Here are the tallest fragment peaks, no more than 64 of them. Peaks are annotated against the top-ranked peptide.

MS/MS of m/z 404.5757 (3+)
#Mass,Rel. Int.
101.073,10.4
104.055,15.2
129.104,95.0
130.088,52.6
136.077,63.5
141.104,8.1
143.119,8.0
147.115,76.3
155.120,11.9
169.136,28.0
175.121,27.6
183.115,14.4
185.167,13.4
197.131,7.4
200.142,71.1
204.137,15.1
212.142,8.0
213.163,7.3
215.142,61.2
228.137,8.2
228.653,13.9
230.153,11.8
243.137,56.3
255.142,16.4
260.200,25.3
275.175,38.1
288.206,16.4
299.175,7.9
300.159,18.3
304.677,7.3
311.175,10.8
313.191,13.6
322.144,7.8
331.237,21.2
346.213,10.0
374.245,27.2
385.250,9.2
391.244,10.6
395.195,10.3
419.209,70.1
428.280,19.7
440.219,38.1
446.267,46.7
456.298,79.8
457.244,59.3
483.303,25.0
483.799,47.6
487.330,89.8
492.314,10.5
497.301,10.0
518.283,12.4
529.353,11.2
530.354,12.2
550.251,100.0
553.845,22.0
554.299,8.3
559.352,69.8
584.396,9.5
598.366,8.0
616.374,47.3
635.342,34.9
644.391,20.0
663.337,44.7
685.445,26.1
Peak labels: 129.104 [y1-H2O+] | 147.115 [y1+] | 200.142 [b2+] | 559.352 [y5+] | 457.244 [b4+] | 130.088 [y1-NH3+] | 446.267 [y4+] | 440.219 [b4-NH3+] | 260.200 [y2+] | 331.237 [y3+] | 300.159 [internal LN(+0.98)A] | 183.115 [b2-NH3+] | 311.175 [b3-H2O+] | 101.073 [imm. Q] | 554.299 [b5+]
Likeliest peptide: KAEQPVLN(+0.98)ALK, probability 99%
Molecular formula: C54H94N14O17; Calculated monoisotopic mass: 1210.6921 Da; Backbone bonds with an ion: 8 of 10; Precursor neutral mass: 1210.705 Da; Residues the ladder does not order: K1-A2, E3-Q4

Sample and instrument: The sample: material: bacterial cells; medium: meat simulation medium; time: exponential growth phase. The proteins had been digested by trypsin. Instrument: Q Exactive HF-X; fragmentation: HCD.